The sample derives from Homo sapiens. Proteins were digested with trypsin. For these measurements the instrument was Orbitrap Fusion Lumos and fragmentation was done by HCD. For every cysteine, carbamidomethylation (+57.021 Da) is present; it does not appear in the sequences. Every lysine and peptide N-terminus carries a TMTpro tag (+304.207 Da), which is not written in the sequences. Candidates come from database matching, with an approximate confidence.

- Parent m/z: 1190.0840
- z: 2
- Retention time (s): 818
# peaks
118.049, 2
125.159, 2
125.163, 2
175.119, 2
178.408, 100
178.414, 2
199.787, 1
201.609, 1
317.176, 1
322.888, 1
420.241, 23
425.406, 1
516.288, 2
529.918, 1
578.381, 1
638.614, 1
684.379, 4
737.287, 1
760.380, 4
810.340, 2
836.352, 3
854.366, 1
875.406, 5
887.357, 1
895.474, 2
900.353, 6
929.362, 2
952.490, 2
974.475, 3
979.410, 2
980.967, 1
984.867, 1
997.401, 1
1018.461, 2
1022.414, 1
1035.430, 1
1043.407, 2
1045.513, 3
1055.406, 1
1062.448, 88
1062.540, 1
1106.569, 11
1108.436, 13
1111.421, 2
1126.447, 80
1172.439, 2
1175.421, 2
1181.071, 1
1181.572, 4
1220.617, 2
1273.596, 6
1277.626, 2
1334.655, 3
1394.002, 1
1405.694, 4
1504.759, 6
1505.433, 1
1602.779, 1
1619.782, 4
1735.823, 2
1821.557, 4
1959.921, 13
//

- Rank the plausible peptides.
  DPQDDVAGGNPGGPNPAAQAAR
Est. probability: 99%

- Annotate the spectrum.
  y1 175.12, b1 420.24, y5 516.29, y7 684.38, b4 760.38, b5 875.41, y9 895.47, y10 952.49, b6 974.48, b7 1045.51, y12 1106.57, parent-18^2+ 1181.07, parent-17^2+ 1181.57, y13 1220.62, b10 1273.60, y14 1277.63, y15 1334.66, y16 1405.69, y17 1504.76, y18 1619.78, y21 1959.92

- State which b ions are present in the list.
  b1, b4, b5, b6, b7 and b10.